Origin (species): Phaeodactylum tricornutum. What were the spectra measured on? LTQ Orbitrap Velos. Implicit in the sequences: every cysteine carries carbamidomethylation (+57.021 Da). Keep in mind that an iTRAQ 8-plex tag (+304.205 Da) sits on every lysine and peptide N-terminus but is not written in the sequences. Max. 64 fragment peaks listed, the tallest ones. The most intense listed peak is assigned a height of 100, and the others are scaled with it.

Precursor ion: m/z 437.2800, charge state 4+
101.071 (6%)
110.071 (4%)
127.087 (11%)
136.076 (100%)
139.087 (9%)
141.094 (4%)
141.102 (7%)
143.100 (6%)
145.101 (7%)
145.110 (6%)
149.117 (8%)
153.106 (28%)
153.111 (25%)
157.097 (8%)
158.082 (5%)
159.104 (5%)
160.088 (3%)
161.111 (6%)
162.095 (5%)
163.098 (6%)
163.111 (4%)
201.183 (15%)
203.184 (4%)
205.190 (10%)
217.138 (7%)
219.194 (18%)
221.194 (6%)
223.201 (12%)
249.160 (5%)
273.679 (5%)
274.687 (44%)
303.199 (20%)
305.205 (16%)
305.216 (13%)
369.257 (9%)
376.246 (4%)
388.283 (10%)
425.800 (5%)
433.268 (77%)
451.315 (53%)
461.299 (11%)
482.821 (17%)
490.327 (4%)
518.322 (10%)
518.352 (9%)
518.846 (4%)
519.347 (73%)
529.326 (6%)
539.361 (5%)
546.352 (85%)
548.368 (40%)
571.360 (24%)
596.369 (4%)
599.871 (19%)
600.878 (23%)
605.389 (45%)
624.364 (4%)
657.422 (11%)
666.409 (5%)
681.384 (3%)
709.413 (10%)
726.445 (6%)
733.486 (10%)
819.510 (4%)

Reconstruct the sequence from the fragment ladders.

Precursor m/z 437.2800, charge 4+, neutral mass 1745.091 Da.

For the y series, read from the C-terminus and start from water plus a proton (19.018):
y1 451.315: +432.297 = K(+304.21)
y2 548.368: +97.053 = P
y3 605.389: +57.021 = G
Delta (MH+ - last y): 1140.71 = a stretch of undetermined residues

The b series goes from the N-terminus, and its starting value is a proton (1.007):
b1 433.268: +432.261 = Q with the terminal +304.21
b2 546.352: +113.084 = L/I
b3 709.413: +163.061 = Y

Between the cleavages of b 709.413 and y 605.389, by the precursor mass: 432.30 = K(+304.21)

With a calculated mass of 1745.097 Da, QLYKGPK is the matched peptide. The ladders do not distinguish L from I.

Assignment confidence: 99%
Annotated peaks: 451.315 = y1; 548.368 = y2; 274.687 = y2^2+; 605.389 = y3; 303.199 = y3^2+; 519.347 = y4^2+; 600.878 = y5^2+; 657.422 = y6^2+; 433.268 = b1; 546.352 = b2; 709.413 = b3; 571.360 = b4^2+; 599.871 = b5^2+; 529.326 = b2-17; 518.352 = a2; 490.327 = internal-KG; 596.369 = internal-YK; 101.071 = Imm-Q; 136.076 = Imm-Y; 305.216 = cleaved tag